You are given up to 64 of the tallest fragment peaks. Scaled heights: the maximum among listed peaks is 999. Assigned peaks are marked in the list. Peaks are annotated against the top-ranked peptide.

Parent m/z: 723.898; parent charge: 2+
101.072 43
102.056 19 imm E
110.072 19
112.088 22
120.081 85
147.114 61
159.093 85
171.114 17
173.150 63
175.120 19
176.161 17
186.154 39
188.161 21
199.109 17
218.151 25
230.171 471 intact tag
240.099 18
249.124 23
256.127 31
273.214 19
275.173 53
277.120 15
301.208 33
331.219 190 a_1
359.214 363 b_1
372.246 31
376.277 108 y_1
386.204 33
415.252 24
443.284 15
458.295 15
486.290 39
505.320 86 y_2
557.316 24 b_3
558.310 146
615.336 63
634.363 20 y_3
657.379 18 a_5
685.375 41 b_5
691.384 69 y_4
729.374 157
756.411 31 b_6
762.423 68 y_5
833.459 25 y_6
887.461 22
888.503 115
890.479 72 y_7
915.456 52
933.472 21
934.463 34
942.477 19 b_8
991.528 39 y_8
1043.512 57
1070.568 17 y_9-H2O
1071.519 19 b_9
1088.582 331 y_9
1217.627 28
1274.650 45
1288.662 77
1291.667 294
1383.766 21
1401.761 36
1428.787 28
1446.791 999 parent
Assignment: (+229.16)-EPTGAAGEEK(+229.16) [0.99]
Modified residues: a TMT 6/10/11-plex tag on the N-terminus and a TMT 6/10/11-plex tag on K10
Matched intensity: 59%
Backbone bonds with an ion: 9 of 9
Protein match: Ribosome maturation factor RimP (rimP, Q0K9B7)
Location: 111-120
Neutral mass: 1445.781 Da
Order taken from the database: none

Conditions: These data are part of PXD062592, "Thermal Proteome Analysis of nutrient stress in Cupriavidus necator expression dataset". The specimen is from Cupriavidus necator H16. Sample conditions: strain: H16; material: cells. The protein sample was treated with trypsin for digestion. Which instrument? Q Exactive. Processing: isotope clusters collapsed and converted to charge 1; other peaks left as measured.